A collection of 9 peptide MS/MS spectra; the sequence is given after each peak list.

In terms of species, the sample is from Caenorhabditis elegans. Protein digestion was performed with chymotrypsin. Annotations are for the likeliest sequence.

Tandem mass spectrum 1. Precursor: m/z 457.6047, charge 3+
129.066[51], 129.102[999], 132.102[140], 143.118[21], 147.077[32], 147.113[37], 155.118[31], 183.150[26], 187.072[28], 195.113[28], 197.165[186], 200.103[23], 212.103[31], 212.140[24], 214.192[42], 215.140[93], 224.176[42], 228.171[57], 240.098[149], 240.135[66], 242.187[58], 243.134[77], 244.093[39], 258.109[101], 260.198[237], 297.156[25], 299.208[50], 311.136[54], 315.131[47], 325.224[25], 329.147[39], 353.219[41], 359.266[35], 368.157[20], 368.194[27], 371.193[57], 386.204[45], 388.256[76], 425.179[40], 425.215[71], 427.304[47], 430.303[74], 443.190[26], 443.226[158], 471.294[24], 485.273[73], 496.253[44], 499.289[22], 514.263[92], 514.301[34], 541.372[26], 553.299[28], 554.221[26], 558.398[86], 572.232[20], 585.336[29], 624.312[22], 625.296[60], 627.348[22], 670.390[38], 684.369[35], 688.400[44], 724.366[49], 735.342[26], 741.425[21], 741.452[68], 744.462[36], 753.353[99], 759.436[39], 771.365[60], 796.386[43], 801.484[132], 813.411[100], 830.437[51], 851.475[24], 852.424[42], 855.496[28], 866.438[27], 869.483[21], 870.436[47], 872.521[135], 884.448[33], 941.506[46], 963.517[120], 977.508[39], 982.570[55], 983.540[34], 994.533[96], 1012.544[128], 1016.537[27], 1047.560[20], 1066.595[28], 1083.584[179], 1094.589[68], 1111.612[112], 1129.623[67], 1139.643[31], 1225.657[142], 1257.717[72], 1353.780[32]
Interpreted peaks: y1 (132.102), y2 (260.198), y3 (359.266), y4 (430.303), y5 (558.398), y7 (744.462), y8 (801.484), y9 (872.521), y11 (1129.623), b2 (242.187), b4 (499.289), b6 (627.348), b7 (684.369), b8 (813.411), b9 (941.506), b10 (1012.544), b11 (1111.612), y5-NH3 (541.372), y9-NH3 (855.496), y10-H2O (982.570), b2-H2O (224.176), b3-H2O (353.219), b5-NH3 (553.299), b8-NH3 (796.386), b10-H2O (994.533), b11-NH3 (1094.589), a2 (214.192), a4 (471.294), internal GGE (244.093), internal KAV (299.208), internal EQA-H2O (311.136), internal AGGE (315.131), internal EQA (329.147), internal IEQ (371.193), internal GEKA (386.204), internal KAVK (427.304)
Top candidate: KIEQAGGEKAVKL
Reliability: near certain, 99%

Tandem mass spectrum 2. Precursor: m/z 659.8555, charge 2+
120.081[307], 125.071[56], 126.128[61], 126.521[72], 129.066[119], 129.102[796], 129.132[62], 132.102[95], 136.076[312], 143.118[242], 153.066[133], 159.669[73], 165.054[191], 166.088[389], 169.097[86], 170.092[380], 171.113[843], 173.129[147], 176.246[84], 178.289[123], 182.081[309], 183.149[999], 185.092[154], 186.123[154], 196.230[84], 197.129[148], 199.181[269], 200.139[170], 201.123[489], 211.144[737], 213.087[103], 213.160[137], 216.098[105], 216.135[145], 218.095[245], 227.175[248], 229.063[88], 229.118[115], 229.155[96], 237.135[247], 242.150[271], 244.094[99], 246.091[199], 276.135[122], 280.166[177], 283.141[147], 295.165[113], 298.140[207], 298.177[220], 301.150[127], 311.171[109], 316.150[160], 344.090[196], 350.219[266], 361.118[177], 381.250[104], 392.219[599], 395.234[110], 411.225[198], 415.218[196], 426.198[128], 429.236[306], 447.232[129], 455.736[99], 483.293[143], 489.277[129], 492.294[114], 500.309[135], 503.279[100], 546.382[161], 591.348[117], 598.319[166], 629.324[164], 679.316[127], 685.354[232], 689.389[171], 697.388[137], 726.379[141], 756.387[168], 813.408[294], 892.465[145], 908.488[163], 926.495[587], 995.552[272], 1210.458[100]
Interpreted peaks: y1 (182.081), y2 (295.165), y3 (392.219), y6 (689.389), b2 (171.113), b3 (242.150), b7 (629.324), b8 (726.379), b9 (813.408), b10 (926.495), b4-H2O (311.171), b5-H2O (426.198), b10-H2O (908.488), a2 (143.118), internal GAS (216.098), internal PSL-H2O (280.166), internal PSL (298.177), internal DGK (301.150), Y immonium (136.076)
Top candidate: LGASDGKPSLPIY isolated at M+1
Reliability: near certain, 99%

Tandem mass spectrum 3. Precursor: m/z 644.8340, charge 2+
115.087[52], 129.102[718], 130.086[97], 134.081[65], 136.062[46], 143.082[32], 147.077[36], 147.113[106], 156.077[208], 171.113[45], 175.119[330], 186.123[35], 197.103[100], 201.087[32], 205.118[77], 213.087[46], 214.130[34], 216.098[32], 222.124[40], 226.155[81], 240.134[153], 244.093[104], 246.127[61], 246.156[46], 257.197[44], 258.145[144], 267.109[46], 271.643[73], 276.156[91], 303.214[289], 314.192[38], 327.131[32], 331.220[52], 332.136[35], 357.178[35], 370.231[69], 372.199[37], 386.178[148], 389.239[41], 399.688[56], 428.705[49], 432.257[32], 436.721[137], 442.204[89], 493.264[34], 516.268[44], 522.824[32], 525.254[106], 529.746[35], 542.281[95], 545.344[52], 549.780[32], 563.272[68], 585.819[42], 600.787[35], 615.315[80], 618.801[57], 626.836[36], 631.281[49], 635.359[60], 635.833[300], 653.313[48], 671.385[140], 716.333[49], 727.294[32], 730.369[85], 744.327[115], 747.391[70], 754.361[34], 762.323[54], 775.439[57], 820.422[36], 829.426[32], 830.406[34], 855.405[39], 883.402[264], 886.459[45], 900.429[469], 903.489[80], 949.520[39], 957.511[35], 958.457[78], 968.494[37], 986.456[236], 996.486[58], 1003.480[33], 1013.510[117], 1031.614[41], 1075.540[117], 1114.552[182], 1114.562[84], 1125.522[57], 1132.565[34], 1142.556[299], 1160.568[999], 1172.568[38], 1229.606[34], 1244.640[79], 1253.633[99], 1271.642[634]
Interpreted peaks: y1 (147.113), y2 (276.156), y3 (389.239), y6 (747.391), y9 (1075.540), y10 (1132.565), b2 (214.130), b3 (370.231), b5 (542.281), b5^2+ (271.643), b8 (900.429), b9 (1013.510), b10 (1142.556), y1-H2O (129.102), y1-NH3 (130.086), y2-H2O (258.145), y6-NH3 (730.369), y10-H2O (1114.552), b2-NH3 (197.103), b5-NH3 (525.254), b6-NH3 (653.313), b7-NH3 (754.361), b8-NH3 (883.402), b8-NH3^2+ (442.204), b9-NH3 (996.486), b10-NH3 (1125.522), b10-NH3^2+ (563.272), a10 (1114.562), p-H2O^2+ (635.833), internal GRGD (386.178)
Top candidate: RGRGDQTEIEK
Reliability: near certain, 99%

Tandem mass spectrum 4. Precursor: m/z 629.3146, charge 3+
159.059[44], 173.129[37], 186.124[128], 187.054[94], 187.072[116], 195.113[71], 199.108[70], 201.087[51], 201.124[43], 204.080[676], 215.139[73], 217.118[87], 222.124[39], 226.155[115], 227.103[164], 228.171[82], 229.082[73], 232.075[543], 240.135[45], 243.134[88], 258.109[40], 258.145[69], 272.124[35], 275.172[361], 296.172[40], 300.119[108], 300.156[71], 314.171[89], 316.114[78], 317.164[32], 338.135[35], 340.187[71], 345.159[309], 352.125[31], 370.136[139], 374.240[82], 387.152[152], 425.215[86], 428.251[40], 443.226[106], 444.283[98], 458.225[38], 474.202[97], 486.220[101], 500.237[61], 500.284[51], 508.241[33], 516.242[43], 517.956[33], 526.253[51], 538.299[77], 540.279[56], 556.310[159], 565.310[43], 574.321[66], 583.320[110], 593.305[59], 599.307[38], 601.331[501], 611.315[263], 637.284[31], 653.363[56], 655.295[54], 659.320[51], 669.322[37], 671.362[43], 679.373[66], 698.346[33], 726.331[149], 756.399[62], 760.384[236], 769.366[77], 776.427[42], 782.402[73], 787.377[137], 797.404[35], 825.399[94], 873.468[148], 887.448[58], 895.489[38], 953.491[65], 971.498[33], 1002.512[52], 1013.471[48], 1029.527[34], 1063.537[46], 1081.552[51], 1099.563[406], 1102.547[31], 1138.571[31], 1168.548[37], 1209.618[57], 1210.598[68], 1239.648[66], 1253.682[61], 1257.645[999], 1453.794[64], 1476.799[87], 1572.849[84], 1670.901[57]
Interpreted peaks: y2 (275.172), y3 (374.240), y5 (574.321), y7 (760.384), y8 (873.468), y9 (1002.512), y10 (1099.563), b2 (232.075), b3 (345.159), b4 (474.202), b6 (659.320), b7 (787.377), b9 (1013.471), y2-NH3 (258.145), y4-NH3 (428.251), y5-H2O (556.310), y10-H2O (1081.552), y11-H2O (1209.618), y11-NH3 (1210.598), b7-H2O (769.366), a2 (204.080), a3 (317.164), internal LEG (300.156), internal ALE (314.171), internal GEE (316.114), internal PEI (340.187), internal GEEA (387.152), internal EGKQ (443.226), internal PEIGE (526.253), internal PEIGEE (655.295)
Top candidate: C[+57.0215]ALEGKQPEIGEEAVKQ
Reliability: near certain, 99%

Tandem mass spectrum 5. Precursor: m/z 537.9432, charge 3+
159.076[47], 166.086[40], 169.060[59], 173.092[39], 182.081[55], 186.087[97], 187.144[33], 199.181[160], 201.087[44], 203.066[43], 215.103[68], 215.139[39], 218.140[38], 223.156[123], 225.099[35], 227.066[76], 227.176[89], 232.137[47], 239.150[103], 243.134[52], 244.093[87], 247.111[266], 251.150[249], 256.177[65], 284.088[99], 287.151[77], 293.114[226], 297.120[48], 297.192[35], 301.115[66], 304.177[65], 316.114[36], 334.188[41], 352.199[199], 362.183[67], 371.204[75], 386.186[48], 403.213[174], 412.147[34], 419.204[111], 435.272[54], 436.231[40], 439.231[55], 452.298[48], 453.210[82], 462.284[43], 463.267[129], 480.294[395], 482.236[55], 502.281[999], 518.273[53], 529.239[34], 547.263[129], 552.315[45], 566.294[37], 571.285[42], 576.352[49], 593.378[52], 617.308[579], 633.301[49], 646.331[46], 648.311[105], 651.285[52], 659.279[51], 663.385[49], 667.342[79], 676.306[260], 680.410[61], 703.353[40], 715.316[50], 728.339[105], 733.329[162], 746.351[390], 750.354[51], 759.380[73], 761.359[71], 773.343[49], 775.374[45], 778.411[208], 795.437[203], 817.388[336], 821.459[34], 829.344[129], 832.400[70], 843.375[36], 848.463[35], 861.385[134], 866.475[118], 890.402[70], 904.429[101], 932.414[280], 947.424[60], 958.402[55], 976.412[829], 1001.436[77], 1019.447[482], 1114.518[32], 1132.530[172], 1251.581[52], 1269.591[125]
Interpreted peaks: y2 (247.111), y3 (403.213), y4 (502.281), y5 (617.308), y6 (746.351), y7 (817.388), y8 (932.414), y9 (1019.447), y10 (1132.530), y11 (1269.591), b4 (480.294), b5 (593.378), b5^2+ (297.192), b6 (680.410), b7 (795.437), b8 (866.475), y3-NH3 (386.186), y4-NH3^2+ (243.134), y6-H2O (728.339), y9-H2O (1001.436), y10-H2O (1114.518), y11-H2O (1251.581), b4-H2O (462.284), b4-NH3 (463.267), b4-NH3^2+ (232.137), b5-NH3 (576.352), b6-NH3 (663.385), b7-NH3 (778.411), b8-H2O (848.463), b10-NH3^2+ (547.263), a4 (452.298), internal AE-CO (173.092), internal TI-CO (187.144), internal AE (201.087), internal SD (203.066), internal DV (215.103), internal TI (215.139), internal IH-CO (223.156), internal IH (251.150), internal VR (256.177), internal DAE (316.114), internal TIH-H2O (334.188), internal TIH (352.199), internal DVR (371.204), internal HLSD (453.210)
Top candidate: KTIHLSDAEDVRPM
Reliability: near certain, 99%

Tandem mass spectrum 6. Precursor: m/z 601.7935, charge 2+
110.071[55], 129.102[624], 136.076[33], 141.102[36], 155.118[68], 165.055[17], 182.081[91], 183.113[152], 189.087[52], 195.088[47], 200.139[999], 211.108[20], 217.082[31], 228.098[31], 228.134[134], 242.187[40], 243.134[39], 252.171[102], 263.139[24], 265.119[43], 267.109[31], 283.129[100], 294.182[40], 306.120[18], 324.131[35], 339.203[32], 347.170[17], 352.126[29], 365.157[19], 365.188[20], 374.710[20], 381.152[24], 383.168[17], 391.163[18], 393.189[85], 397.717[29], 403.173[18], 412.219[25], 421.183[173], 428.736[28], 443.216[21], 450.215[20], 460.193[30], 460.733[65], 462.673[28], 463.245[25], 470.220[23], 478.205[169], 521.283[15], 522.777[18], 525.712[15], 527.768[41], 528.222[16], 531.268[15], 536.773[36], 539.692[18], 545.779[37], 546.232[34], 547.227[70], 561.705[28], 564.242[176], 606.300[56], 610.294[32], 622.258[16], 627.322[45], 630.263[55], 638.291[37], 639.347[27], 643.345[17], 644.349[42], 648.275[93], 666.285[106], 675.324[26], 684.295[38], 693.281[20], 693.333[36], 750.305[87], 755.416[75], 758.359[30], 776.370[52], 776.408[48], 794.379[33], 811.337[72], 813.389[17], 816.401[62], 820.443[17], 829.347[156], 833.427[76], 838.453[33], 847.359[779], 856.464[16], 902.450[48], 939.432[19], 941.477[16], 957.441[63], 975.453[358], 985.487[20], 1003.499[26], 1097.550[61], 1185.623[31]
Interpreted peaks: y1 (182.081), y2 (283.129), y5 (564.242), y6 (693.281), y7 (750.305), y8 (847.359), y9 (975.453), b2 (228.134), b6 (639.347), b7 (776.408), b8 (833.427), b9^2+ (460.733), y2-H2O (265.119), y5-H2O (546.232), y8-H2O (829.347), y9-H2O (957.441), b2-NH3 (211.108), b3-NH3 (339.203), b8-NH3 (816.401), b9-H2O (902.450), b10-H2O (1003.499), a2 (200.139), internal ST (189.087), internal HG (195.088), internal IK (242.187), internal EH (267.109), internal GEH-H2O (306.120), internal GEH (324.131), internal GEHG (381.152), internal HGST (383.168), internal KPGE (412.219), internal PGEH (421.183), internal PGEHG (478.205), H immonium (110.071), Y immonium (136.076)
Top candidate: NIKPGEHGSTY
Reliability: near certain, 99%

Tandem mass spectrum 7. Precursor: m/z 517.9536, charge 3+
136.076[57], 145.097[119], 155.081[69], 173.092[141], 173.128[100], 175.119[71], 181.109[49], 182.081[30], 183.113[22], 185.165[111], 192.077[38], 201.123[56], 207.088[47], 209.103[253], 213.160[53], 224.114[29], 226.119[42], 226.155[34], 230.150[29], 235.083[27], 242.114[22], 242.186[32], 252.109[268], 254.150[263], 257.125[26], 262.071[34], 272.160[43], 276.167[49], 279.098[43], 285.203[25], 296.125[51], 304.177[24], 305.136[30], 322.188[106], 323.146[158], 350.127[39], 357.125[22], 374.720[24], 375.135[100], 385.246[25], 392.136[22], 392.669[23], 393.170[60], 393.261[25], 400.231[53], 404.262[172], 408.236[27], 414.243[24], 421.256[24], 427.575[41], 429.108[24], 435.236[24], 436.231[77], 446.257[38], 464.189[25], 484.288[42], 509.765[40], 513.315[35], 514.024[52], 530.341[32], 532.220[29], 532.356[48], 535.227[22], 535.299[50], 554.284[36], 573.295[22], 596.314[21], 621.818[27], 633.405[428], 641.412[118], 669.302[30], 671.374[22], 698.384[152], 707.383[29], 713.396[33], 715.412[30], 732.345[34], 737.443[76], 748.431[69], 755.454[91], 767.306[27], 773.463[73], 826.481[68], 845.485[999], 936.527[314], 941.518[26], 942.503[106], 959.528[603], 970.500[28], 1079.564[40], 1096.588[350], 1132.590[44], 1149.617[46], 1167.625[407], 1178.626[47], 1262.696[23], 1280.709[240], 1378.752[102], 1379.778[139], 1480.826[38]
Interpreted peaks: y1 (175.119), y2 (276.167), y3 (404.262), y4 (532.356), y5 (633.405), y6 (748.431), y6^2+ (374.720), y7 (845.485), y8 (959.528), y9 (1096.588), y10 (1167.625), y11 (1280.709), y11^3+ (427.575), y12 (1379.778), y13 (1480.826), b2 (173.092), b3 (272.160), b4 (385.246), b7 (707.383), y7-H2O^2+ (414.243), y8-H2O (941.518), y8-NH3 (942.503), y9-NH3 (1079.564), y10-H2O (1149.617), y11-H2O (1262.696), b2-H2O (155.081), b3-H2O (254.150), a2 (145.097), internal TV-CO (173.128), internal AH-CO (181.109), internal TV-H2O (183.113), internal VI-CO (185.165), internal TV (201.123), internal AH (209.103), internal VI (213.160), internal HN-CO (224.114), internal TK (230.150), internal HN (252.109), internal IAH (322.188), internal AHN (323.146), internal VIAH (421.256), internal IAHN (436.231), internal HNPD (464.189), internal PDTKKT (671.374)
Top candidate: ATVIAHNPDTKKTR
Reliability: very likely, 90%

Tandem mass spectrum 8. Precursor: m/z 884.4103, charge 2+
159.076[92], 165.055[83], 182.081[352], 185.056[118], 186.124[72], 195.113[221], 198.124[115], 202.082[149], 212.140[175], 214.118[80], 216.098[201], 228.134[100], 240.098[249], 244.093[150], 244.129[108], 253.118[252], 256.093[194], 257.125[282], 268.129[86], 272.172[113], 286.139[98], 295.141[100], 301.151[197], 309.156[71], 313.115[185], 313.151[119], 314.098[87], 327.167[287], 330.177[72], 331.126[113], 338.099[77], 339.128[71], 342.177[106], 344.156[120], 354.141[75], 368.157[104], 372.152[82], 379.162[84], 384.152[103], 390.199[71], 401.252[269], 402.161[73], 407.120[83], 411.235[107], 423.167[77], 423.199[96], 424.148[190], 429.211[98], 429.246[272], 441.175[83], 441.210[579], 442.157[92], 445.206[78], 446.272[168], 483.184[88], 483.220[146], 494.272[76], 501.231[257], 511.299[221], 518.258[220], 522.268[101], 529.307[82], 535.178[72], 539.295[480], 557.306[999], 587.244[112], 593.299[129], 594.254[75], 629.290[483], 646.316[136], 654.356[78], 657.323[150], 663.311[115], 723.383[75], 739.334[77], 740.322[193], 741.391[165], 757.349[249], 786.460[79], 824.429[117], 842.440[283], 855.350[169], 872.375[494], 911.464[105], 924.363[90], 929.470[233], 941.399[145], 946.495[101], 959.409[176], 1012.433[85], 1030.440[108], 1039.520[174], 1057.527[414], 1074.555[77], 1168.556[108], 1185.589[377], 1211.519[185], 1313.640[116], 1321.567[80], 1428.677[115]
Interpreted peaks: y1 (182.081), y2 (253.118), y11 (1211.519), b3 (330.177), b4 (429.246), b5 (557.306), b6 (654.356), b7 (741.391), b8 (842.440), b9 (929.470), b10 (1057.527), b11 (1185.589), b11^2+ (593.299), b12 (1313.640), b12^2+ (657.323), b13 (1428.677), y12-H2O (1321.567), b2-H2O (198.124), b3-NH3 (313.151), b4-H2O (411.235), b5-H2O (539.295), b7-H2O (723.383), b8-H2O (824.429), b9-H2O (911.464), b10-H2O (1039.520), b11-NH3 (1168.556), a4 (401.252), a5 (529.307), internal PST-H2O (268.129), internal PST (286.139), internal SNV (301.151), internal QDS-H2O (313.115), internal QDS (331.126), internal NVQ (342.177), internal SQQ (344.156), internal QQD (372.152), internal QDSA (402.161), internal SNVQ (429.211), internal TSQQ (445.206), internal PSTSQ (501.231), internal PSTSQQ (629.290)
Top candidate: KSNVQPSTSQQQDSAY
Reliability: near certain, 99%

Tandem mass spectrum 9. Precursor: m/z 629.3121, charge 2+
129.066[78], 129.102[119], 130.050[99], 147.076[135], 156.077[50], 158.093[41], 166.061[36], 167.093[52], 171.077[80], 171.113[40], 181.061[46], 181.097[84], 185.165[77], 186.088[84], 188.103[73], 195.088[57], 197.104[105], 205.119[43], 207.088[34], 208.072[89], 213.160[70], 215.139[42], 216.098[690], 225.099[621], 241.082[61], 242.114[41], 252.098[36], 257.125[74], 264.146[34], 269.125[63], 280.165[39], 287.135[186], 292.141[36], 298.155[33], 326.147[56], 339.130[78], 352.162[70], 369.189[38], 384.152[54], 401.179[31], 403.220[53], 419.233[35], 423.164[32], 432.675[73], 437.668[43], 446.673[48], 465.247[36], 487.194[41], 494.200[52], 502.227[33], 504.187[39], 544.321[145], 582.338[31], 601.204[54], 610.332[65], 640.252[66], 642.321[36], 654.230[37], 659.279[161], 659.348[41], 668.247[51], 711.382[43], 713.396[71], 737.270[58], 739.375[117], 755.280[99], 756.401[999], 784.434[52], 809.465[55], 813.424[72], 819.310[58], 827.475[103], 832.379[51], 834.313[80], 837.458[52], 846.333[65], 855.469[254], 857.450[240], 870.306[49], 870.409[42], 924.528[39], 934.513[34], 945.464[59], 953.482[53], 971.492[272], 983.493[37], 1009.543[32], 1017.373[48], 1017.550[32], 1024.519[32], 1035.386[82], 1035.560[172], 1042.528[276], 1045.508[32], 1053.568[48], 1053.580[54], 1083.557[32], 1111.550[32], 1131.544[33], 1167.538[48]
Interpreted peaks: y1 (147.076), y4 (544.321), y5 (659.348), y6 (756.401), y7 (857.450), y8 (971.492), y9 (1042.528), b2 (216.098), b3 (287.135), b4 (401.179), b5 (502.227), b8 (870.409), b9 (983.493), b10 (1111.550), y1-H2O (129.066), y1-NH3 (130.050), y2-H2O (257.125), y5-NH3 (642.321), y6-NH3 (739.375), y8-H2O (953.482), y9-H2O (1024.519), b3-H2O (269.125), b4-NH3 (384.152), a2 (188.103), a10 (1083.557), internal NA-CO (158.093), internal NA (186.088), internal PDR (369.189), internal PDRLQ (610.332)
Top candidate: TNANTPDRLQQ
Reliability: near certain, 99%